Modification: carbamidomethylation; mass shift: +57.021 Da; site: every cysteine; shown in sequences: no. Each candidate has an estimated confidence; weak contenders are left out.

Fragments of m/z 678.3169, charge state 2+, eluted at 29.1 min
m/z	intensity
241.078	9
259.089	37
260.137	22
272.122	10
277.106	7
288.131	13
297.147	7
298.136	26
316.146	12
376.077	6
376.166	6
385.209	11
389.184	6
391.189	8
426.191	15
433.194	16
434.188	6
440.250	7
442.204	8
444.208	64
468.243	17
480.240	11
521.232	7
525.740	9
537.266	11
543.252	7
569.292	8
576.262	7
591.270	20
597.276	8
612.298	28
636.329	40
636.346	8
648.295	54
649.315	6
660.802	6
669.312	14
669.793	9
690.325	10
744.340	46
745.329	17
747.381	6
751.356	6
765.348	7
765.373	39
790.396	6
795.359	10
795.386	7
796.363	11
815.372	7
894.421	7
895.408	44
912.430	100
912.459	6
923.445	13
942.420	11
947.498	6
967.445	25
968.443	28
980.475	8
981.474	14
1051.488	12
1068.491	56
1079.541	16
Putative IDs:
1. DSLQPAPDVGVEE, very strong
Formula: C57H90N14O24 | Explained intensity: 43% | Bonds covered: 7 of 12 | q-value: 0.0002 | Taxon: Caulobacter vibrioides | Observed mass: 1354.619 Da | Peptide ends: one end was not made by the enzyme
Fragment annotation: 277.106: y2, 376.166: y3, 433.194: y4, 744.340: y7, 815.372: y8, 912.430: y9, 316.146: b3, 444.208: b4, 612.298: b6, 923.445: b9, 980.475: b10, 1079.541: b11, 259.089: y2-H2O, 894.421: y9-H2O, 298.136: b3-H2O, 426.191: b4-H2O, 669.312: parent-H2O 2+, 272.122: int DVG, 385.209: int VGVE, 468.243: int PDVGV, 537.266: int PAPDVG

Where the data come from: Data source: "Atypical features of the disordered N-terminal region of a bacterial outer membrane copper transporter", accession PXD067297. The sample under study is from Caulobacter vibrioides NA1000. Sample conditions: strain: NA1000; medium: PYE. Cleavage enzyme: trypsin. Data acquired on timsTOF Pro.